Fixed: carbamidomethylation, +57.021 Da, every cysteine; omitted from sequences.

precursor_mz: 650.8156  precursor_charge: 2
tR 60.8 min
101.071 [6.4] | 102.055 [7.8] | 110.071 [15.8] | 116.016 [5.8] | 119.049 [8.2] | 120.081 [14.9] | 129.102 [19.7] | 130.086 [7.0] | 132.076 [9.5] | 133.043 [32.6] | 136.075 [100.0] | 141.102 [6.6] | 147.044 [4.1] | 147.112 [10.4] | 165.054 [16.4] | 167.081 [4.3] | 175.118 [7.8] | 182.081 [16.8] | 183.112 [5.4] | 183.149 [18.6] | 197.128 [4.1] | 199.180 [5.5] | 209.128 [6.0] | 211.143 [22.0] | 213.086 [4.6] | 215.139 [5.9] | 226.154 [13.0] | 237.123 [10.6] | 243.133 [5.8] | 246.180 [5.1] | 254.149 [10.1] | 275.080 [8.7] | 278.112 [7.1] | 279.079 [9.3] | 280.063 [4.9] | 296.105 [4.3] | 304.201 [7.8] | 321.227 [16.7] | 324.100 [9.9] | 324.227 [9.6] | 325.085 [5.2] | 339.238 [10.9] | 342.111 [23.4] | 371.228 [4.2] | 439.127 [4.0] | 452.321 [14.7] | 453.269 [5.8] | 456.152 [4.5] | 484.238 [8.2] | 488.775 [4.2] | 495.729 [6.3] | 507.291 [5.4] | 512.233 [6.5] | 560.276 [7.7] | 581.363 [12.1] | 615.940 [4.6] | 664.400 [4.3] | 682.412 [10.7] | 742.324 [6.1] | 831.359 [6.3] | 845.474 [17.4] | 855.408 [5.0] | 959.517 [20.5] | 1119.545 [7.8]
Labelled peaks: Imm-E 102.055, Imm-C(cam) 133.043, Imm-Y 136.075, y1 182.081, internal PL-28 183.149, b2-17 209.128, internal PL 211.143, internal LE-28 215.139, b2 226.154, internal LE 243.133, internal NC 275.080, internal YN 278.112, b3-18 321.227, y2-18 324.100, internal PLL 324.227, b3 339.238, y2 342.111, y3-17 439.127, b4 452.321, internal PLLE 453.269, y3 456.152, b9^2 560.276, b5 581.363, b6-18 664.400, b6 682.412, b7 845.474, b8 959.517, b9 1119.545
Rank 1: KPLLETYNCY (almost certain, 99%)
Calculated mass: 1299.6169 Da | Precursor mass error: -0.2 ppm | Backbone bonds with an ion: 8 of 9 | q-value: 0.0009 | Stretches of unproven order: K1-P2

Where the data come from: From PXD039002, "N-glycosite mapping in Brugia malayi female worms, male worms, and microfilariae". Source species: Brugia malayi. The proteins were cleaved with trypsin. Instrument: Q Exactive (fragmentation by HCD).